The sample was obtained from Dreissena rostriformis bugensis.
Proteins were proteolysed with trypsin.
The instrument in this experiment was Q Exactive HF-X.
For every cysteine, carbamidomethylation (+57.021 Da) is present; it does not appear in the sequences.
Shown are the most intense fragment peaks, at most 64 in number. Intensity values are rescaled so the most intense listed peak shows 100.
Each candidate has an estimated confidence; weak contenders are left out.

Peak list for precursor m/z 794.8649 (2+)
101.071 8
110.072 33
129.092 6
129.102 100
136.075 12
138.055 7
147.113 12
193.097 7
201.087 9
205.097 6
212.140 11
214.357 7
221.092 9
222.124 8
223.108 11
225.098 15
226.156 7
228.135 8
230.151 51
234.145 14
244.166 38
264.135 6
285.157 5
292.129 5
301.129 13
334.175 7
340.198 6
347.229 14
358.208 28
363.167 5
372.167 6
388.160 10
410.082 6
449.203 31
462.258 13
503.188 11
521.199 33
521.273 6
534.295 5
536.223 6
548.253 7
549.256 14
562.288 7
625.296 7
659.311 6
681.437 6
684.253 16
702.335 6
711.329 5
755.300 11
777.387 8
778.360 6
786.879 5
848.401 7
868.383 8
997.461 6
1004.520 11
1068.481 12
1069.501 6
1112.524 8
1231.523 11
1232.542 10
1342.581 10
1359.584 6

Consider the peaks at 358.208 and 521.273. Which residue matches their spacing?
It works out to 163.065, which fits tyrosine (Y) (residue mass 163.063).

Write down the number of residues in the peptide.
A total of 13 residues.

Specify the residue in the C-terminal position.
It is aspartate (D).

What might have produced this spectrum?
TKQYAELAYHSYD (99%)

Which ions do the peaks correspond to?
101.071 [imm(Q)]; 110.072 [imm(H)]; 136.075 [imm(Y)]; 212.140 [b2-H2O]; 230.151 [b2]; 340.198 [b3-H2O]; 358.208 [b3]; 363.167 [int. QYA]; 372.167 [int. AYH]; 388.160 [int. YHS]; 503.188 [y4-H2O]; 521.199 [y4]; 521.273 [b4]; 684.253 [y5]; 755.300 [y6]; 868.383 [y7]; 1231.523 [y10]; 1359.584 [y11]